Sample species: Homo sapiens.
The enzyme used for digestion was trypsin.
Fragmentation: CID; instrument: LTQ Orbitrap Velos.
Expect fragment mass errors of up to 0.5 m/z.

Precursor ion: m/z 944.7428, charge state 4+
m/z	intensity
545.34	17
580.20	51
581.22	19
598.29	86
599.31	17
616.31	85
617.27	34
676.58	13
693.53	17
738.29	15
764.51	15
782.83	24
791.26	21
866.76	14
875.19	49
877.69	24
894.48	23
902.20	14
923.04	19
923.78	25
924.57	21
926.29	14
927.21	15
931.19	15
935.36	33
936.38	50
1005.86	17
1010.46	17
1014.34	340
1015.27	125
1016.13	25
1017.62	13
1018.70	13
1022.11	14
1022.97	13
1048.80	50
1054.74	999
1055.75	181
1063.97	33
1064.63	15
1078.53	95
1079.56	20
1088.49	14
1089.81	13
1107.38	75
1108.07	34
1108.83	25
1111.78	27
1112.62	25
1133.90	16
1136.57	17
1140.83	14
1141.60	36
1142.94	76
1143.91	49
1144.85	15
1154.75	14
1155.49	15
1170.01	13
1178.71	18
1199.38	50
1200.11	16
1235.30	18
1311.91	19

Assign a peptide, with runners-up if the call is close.
TPASSTAPPISSGPGALASVPASHPAHGLAPHESQLHLK (very strong)

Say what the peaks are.
b7-H2O+ 598.29, b7-H2O+ iso1 599.31, b7+ 616.31, b7+ iso1 617.27, y19++ 1014.34, y21++ 1107.38, y10-H2O+ 1141.60, y22++ 1142.94, y23++ 1199.38

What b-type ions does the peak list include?
b7.

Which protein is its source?
Hepatocyte nuclear factor 3-alpha (FOXA1, P55317), residues 351 to 389.

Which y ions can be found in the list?
y19, y21, y22 and y23.

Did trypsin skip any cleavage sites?
Missed sites: 0.